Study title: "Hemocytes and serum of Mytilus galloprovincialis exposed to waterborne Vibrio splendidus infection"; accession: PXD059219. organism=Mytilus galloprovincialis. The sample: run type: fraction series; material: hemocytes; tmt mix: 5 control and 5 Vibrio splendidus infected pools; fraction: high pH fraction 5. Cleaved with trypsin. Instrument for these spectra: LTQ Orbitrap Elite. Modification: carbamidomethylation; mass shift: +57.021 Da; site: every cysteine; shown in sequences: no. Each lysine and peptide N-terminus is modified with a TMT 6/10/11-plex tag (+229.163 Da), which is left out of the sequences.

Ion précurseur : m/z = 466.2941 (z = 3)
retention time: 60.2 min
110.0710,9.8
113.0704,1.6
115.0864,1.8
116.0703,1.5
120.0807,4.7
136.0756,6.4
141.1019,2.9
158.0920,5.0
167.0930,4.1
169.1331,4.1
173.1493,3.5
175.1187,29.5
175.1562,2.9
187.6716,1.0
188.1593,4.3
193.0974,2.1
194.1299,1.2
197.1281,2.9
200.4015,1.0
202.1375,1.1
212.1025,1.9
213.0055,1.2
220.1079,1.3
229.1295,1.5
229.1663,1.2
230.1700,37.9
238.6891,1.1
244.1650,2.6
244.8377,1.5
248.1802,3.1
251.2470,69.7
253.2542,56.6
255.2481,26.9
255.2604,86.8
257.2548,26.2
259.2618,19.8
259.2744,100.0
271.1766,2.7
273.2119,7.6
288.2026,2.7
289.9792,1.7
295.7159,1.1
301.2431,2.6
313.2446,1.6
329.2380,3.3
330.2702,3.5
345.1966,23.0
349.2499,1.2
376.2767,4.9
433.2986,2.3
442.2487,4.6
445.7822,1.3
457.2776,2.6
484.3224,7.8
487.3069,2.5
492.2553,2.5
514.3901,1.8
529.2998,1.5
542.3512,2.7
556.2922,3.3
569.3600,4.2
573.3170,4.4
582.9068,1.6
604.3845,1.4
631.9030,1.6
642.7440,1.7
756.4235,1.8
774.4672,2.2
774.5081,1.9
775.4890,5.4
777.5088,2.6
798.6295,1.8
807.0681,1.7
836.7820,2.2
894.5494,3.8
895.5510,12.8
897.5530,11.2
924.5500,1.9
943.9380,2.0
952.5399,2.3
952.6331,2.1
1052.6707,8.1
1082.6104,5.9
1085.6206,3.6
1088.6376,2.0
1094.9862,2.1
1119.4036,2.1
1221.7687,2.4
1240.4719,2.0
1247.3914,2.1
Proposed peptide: DPNKPVIR
Posterior probability: 90%
Modifications: only the fixed ones
Molecular formula: C57[13C]8H111N15[15N]2O16
Calculated mass: 1395.8604 Da
Precursor error: +0.1 ppm
Intensity explained: 18%
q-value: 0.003
Protein match: Eukaryotic translation initiation factor 3 subunit D (MGAL_10B036759, A0A8B6EC57)
Protein positions: 512-519
Organism: Mytilus galloprovincialis
Stretches of unproven order: P5-V6
Peak assignments:
y(1)-NH3 158.0920
y(1) 175.1187
cleaved tag 230.1700
y(2)-NH3 271.1766
y(2) 288.2026
b(1) 345.1966
b(2) 442.2487
b(4)++ 457.2776
y(4) 484.3224
b(3) 556.2922
y(7) 1052.6707